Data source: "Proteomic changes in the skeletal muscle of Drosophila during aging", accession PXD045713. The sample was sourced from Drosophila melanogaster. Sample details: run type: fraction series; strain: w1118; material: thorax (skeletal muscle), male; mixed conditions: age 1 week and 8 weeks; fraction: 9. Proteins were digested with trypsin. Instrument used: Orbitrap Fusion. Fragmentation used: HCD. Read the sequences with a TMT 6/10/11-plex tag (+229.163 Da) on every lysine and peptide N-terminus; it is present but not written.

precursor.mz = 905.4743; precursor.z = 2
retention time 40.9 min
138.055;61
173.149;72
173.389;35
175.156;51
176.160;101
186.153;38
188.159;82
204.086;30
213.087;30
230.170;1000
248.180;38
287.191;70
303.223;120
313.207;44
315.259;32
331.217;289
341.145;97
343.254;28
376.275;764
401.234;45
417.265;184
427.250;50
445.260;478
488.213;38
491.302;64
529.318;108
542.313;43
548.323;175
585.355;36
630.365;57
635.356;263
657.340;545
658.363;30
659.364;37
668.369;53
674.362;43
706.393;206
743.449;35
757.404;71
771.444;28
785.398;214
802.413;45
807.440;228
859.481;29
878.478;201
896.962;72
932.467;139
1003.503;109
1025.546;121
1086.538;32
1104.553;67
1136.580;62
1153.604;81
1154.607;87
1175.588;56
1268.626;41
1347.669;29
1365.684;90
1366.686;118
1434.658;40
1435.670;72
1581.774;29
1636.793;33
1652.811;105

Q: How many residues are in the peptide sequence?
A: 13 residues in total.

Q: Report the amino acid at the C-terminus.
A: Lysine, i.e. K.

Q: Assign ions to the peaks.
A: 230.170 is intact tag, 376.275 is y1, 657.340 is b4, 445.260 is b2, 331.217 is b1, 635.356 is y4, 807.440 is y6, 785.398 is b5, 706.393 is y5, 878.478 is y7, 417.265 is a2, 548.323 is y3, 932.467 is b6, 1025.546 is y8, 303.223 is a1, 1366.686 is y11 isotope, 1003.503 is b7, 341.145 is internal PDQ, 1365.684 is y11, 1154.607 is y9 isotope, 1153.604 is y9, 896.962 is p-NH3++, 757.404 is a5, 1104.553 is b8, 491.302 is y2, 1136.580 is y9-NH3, 1175.588 is b9, 427.250 is b2-H2O, 542.313 is b3, 1268.626 is y10, 1434.658 is b12, 488.213 is internal PDQF, 1086.538 is b8-H2O, 213.087 is internal PD, 1347.669 is y11-H2O

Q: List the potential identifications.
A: TNPDQFATASGDK
How sure: secure

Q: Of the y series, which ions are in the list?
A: y1, y2, y3, y4, y5, y6, y7, y8, y9, y10 and y11.

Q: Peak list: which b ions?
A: b1, b2, b3, b4, b5, b6, b7, b8, b9 and b12.

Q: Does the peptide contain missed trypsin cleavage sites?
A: No missed sites.

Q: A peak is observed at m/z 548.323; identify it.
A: m/z 548.323 is labelled y3, which refers to the last 3 residues (GDK), charge 1+.